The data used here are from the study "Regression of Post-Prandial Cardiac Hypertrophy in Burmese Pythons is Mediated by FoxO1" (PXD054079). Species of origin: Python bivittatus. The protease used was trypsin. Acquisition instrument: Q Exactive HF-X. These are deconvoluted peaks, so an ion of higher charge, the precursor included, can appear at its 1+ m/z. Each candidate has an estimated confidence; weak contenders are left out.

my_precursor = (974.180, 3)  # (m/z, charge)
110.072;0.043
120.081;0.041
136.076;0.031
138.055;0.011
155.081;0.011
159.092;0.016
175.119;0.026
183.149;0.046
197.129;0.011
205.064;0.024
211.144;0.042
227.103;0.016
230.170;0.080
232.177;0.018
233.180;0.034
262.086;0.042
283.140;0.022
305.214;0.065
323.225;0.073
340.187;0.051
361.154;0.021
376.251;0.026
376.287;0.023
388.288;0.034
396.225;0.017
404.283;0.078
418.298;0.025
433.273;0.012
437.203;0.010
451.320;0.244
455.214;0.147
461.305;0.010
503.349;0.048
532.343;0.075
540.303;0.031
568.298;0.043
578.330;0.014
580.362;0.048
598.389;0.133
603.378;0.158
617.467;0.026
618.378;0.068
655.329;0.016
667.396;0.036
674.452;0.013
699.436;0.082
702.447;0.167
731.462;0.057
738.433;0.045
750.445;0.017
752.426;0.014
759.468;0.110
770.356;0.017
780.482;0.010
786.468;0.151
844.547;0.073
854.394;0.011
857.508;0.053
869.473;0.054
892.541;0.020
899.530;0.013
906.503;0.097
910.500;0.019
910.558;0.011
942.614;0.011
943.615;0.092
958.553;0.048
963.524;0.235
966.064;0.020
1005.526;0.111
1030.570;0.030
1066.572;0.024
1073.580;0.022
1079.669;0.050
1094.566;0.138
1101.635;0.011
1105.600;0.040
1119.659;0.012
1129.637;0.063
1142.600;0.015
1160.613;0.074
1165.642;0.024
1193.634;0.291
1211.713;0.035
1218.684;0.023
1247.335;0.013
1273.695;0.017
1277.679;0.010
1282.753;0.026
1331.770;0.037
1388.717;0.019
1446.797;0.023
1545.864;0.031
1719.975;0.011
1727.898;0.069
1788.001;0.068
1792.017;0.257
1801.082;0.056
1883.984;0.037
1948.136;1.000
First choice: [TMTpro]-AGVAVGM[Oxidation]GMVPLEDISDTASTFK[TMTpro], 0.99
Modifications: a TMTpro tag on the N-terminus, oxidation on M7 and a TMTpro tag on K23
Chemical formula: C115[13C]14H212N26[15N]4O41S2
Theoretical neutral mass: 2919.5219 Da
Matched intensity: 46%
Protein match: 3-oxoacyl-[acyl-carrier-protein] synthase, mitochondrial (OXSM, A0A9F5MSZ3)
Residues: 167-189
Residues whose order the peaks leave open: P11-E13
Peak assignments:
mz,ion
120.081,immonium F
262.086,int(GM[Oxidation]G)
305.214,whole tag
340.187,int(PLE)
361.154,int(VGM[Oxidation]G)
376.251,b1
433.273,b2
451.320,y1
455.214,int(PLED)
532.343,b3
568.298,int(PLEDI)
598.389,y2
603.378,b4
655.329,int(PLEDIS)
674.452,a5
699.436,y3
702.447,b5
759.468,b6
786.468,y4
857.508,y5
899.530,b8-CH4SO
906.503,b7
958.553,y6
963.524,b8
1030.570,b9-CH4SO
1066.572,a9
1073.580,y7
1094.566,b9
1129.637,b10-CH4SO
1142.600,y8-H2O
1160.613,y8
1165.642,a10
1193.634,b10
1273.695,y9
1388.717,y10
1727.898,y13